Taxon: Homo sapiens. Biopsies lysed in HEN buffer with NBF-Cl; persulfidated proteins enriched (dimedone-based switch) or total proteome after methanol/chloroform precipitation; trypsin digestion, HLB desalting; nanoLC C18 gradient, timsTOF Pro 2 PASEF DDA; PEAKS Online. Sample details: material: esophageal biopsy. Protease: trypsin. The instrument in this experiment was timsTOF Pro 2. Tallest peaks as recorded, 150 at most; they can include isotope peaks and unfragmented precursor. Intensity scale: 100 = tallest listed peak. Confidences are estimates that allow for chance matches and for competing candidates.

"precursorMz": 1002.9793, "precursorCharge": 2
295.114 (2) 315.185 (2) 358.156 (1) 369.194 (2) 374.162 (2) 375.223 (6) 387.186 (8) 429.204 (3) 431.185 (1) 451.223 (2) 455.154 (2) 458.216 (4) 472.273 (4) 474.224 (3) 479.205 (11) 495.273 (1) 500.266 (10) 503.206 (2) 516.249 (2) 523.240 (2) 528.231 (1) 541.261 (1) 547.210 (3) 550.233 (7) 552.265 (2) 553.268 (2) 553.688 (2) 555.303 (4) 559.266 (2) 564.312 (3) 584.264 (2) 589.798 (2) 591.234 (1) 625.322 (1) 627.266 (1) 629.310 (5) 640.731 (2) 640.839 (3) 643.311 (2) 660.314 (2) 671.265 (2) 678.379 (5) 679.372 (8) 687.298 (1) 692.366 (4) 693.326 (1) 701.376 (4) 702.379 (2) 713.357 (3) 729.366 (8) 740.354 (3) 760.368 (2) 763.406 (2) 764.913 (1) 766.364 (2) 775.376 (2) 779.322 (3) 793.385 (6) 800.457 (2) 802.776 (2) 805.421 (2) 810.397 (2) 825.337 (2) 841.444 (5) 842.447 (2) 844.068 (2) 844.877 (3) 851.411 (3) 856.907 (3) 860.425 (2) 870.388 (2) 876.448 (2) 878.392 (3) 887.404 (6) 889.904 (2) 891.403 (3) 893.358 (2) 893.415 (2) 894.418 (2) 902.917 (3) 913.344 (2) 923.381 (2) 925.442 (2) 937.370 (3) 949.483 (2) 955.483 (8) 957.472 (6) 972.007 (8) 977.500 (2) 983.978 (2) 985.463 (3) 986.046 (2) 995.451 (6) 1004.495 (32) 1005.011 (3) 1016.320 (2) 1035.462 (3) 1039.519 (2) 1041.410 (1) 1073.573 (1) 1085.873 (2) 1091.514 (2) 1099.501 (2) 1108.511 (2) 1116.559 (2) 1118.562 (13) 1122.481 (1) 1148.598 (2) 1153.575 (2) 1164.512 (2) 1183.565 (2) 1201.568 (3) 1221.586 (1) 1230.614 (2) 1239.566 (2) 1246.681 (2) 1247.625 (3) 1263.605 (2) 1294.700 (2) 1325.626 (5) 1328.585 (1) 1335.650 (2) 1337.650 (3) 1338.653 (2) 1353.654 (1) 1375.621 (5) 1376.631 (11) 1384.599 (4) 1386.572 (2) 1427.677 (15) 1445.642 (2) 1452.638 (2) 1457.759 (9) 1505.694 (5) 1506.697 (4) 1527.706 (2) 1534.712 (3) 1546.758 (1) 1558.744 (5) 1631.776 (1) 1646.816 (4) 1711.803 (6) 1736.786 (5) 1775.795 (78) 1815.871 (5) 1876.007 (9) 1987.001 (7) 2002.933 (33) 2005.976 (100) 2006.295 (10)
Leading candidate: SLADIEEEYNYGFVVEK [99%]
Precursor error: +3.8 ppm
Explained intensity: 15%
Protein match: Multivesicular body subunit 12A (MVB12A, Q96EY5)
Location: 246-262
Species: Homo sapiens
Observed mass: 2003.944 Da
Stretches of unproven order: S1-L2, A3-D4, F13-V14, V15-K17
What each peak is: 375.22 (y3), 678.38 (y6), 841.44 (y7), 955.48 (y8), 1118.56 (y9), 1376.63 (y11), 1505.69 (y12), 902.92 (y15++), 387.19 (b4), 500.27 (b5), 629.31 (b6), 887.40 (b8), 1164.51 (b10), 1384.60 (b12), 740.35 (b7-H2O), 1711.80 (b15-H2O), 472.27 (a5), 842.45 (y7 isotope), 1506.70 (y12 isotope)